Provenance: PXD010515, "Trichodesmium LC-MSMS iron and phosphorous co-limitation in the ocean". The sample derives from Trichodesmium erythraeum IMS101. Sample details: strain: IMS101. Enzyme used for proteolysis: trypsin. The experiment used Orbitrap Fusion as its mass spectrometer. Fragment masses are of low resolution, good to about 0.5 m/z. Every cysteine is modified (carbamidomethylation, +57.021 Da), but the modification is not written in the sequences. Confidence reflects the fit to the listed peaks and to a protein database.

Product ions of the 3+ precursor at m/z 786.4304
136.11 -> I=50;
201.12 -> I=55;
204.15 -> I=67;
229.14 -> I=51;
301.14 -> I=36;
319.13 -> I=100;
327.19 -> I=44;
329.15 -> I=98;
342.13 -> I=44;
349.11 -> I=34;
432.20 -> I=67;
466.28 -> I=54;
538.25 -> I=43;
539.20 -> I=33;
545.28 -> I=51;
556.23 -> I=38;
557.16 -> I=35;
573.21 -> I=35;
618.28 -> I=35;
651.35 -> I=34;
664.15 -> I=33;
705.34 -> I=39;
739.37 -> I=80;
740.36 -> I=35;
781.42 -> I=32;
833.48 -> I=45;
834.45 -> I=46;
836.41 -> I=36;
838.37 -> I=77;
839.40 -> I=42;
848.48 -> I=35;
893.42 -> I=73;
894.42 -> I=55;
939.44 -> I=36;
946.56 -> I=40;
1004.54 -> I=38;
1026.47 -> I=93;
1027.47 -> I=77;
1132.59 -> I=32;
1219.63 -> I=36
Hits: {"DIIALHGILSQGISTVCIHPGR": "90%"}
Mods: only the fixed ones | Elemental formula: C103H173N31O30S | Calculated monoisotopic mass: 2356.2685 Da | Error: +0.4 ppm | Share of listed intensity explained: 42% | Bonds covered: 9 of 21 | Species: Trichodesmium erythraeum | Neutral mass: 2356.269 Da
Fragment assignments:
* 329.15 = y3
* 466.28 = y4
* 739.37 = y6
* 838.37 = y7
* 939.44 = y8
* 1026.47 = y9
* 229.14 = b2
* 342.13 = b3
* 833.48 = b8
* 201.12 = a2
* 946.56 = b9 or b18++
* 740.36 = y6 iso1
* 839.40 = y7 iso1
* 1027.47 = y9 iso1